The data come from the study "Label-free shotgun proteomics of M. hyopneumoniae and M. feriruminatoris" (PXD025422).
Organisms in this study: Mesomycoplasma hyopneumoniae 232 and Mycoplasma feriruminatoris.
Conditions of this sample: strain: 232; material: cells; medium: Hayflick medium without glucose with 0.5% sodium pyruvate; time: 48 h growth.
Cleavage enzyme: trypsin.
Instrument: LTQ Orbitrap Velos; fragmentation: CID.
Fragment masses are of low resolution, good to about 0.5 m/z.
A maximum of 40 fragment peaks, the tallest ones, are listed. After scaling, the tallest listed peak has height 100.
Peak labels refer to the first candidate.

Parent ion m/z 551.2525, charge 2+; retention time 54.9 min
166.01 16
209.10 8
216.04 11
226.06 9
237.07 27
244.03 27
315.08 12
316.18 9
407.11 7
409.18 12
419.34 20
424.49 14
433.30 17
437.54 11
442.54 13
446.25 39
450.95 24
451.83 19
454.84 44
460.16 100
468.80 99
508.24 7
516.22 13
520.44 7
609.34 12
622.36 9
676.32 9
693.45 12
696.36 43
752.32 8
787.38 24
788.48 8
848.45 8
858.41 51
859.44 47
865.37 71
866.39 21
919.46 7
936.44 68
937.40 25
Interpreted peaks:
- 166.01: y1 +F
- 237.07: y2 +A
- 787.38: y7
- 858.41: y8 +A
- 244.03: b2 +NE
- 315.08: b3 +A
- 752.32: b7
- 865.37: b8 +L
- 433.30: b8^2
- 936.44: b9 +A
- 468.80: b9^2
- 460.16: y4-H2O
- 226.06: b2-H2O
- 919.46: b9-NH3
- 216.04: a2
- 788.48: y7+i
- 866.39: b8+i
- 937.40: b9+i
Suggested sequence: NEAGDHQLAF (prob. 0.99)
PTMs: none
Molecular formula: C47H68N14O17
Calculated monoisotopic mass: 1100.4887 Da
Explained intensity: 61%
Bond coverage: 5 of 9
From protein: Uncharacterized protein (mhp493, Q600G2)
Residues: 1325-1334
Peptide ends: one end was not made by the enzyme
Order not fixed by the main ion series: N1-E2, G4-Q7